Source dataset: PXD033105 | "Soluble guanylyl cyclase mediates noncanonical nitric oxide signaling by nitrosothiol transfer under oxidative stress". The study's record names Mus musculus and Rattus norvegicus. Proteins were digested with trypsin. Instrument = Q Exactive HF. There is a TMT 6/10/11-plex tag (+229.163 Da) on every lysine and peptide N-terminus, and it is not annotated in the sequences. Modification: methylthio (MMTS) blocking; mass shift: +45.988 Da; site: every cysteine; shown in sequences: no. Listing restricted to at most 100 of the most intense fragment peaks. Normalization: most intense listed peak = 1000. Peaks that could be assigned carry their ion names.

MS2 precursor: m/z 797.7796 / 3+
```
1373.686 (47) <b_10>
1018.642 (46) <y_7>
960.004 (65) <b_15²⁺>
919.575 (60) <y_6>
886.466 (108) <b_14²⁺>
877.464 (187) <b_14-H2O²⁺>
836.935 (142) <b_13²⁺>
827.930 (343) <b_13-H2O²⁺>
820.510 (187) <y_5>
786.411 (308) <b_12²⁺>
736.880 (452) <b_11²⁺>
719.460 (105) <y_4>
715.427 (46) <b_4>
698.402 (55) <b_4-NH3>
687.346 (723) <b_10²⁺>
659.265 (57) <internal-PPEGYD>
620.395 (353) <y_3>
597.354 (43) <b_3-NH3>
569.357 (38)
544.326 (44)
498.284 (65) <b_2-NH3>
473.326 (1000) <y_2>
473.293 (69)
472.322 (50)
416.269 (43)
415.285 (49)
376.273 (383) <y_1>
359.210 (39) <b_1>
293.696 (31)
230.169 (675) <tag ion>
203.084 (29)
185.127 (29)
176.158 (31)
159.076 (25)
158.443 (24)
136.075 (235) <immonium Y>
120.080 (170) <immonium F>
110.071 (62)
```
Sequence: ERVTPPEGYDVVTVFPK
Confidence: 0.99
Monoisotopic mass: 2390.3251 Da
Precursor mass error: -3.4 ppm
Share of listed intensity explained: 92%
Bond coverage: 9 of 16
Protein match: PDZ and LIM domain protein 1 (Pdlim1, P52944)
Location: 311-327
Species: Rattus norvegicus
Order not shown by the fragments: R2-T4, P5-D10